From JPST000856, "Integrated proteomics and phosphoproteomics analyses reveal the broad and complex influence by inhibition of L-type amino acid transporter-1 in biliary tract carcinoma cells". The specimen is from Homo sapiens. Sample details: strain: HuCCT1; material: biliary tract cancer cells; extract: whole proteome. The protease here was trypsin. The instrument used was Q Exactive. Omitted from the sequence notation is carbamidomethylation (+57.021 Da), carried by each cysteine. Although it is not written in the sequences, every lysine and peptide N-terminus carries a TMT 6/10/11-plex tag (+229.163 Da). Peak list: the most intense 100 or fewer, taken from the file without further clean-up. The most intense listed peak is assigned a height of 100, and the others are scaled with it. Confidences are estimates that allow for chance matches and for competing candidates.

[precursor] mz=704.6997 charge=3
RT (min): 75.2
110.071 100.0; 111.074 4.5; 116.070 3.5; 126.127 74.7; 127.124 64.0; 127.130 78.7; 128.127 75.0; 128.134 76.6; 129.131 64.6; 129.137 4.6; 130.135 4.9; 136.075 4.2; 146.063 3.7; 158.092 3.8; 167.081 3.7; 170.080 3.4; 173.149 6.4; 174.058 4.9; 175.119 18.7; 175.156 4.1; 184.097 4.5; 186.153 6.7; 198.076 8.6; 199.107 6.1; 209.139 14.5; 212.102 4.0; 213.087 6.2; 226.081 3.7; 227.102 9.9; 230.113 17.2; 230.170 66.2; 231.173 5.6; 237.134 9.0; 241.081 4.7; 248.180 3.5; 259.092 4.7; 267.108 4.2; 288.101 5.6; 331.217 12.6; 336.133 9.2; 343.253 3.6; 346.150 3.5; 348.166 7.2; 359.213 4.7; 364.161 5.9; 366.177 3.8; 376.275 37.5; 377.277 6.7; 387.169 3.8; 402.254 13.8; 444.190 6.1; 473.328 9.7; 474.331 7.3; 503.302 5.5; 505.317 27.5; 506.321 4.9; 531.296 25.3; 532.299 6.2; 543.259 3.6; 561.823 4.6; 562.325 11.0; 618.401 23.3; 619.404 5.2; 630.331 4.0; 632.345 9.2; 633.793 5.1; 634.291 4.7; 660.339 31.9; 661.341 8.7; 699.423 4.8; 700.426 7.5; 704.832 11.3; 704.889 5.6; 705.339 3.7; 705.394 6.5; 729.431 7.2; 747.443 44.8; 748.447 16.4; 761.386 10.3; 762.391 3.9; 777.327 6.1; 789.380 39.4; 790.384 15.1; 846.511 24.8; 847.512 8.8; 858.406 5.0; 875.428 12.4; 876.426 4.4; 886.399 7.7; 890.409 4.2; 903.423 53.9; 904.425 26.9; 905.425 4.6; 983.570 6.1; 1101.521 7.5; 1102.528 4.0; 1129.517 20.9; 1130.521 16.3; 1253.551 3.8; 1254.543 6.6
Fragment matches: {"376.275": "y1", "505.317": "y2", "618.401": "y3", "747.443": "y4", "846.511": "y5", "983.570": "y6", "331.217": "b1", "402.254": "b2", "531.296": "b3", "660.339": "b4", "789.380": "b5", "903.423": "b6", "1129.517": "b8", "633.793": "b9^2", "729.431": "y4-H2O", "886.399": "b6-NH3", "503.302": "a3", "632.345": "a4", "761.386": "a5", "875.428": "a6", "1101.521": "a8", "199.107": "internal-PE-CO", "209.139": "internal-HV-CO", "212.102": "internal-NP", "227.102": "internal-PE", "237.134": "internal-HV", "241.081": "internal-EE-H2O", "259.092": "internal-EE", "267.108": "internal-EH", "346.150": "internal-PEH-H2O", "348.166": "internal-EHV-H2O", "364.161": "internal-PEH", "366.177": "internal-EHV", "110.071": "imm(H)", "230.170": "whole tag", "126.127": "reporter", "127.124": "reporter", "127.130": "reporter", "128.127": "reporter", "128.134": "reporter", "129.131": "reporter", "129.137": "reporter", "130.135": "reporter", "111.074": "imm(H) 13C", "231.173": "whole tag 13C", "377.277": "y1 13C", "506.321": "y2 13C", "532.299": "b3 13C", "619.404": "y3 13C", "634.291": "b9^2 13C", "661.341": "b4 13C", "748.447": "y4 13C", "762.391": "a5 13C", "790.384": "b5 13C", "847.512": "y5 13C", "876.426": "a6 13C", "904.425": "b6 13C", "905.425": "b6 13C2", "1102.528": "a8 13C", "1130.521": "b8 13C"}
Proposed sequence: TAEEENPEHVEIQ[Deamidated]K
Assignment confidence: very strong, 99%
Calculated mass: 2111.0788 Da; Error: -0.7 ppm; Cleavages seen: 12 of 13; Protein match: U3 small nucleolar ribonucleoprotein protein MPP10 (MPHOSPH10, O00566); Protein positions: 485-498; Taxon: Homo sapiens; Order not shown by the fragments: P7-E8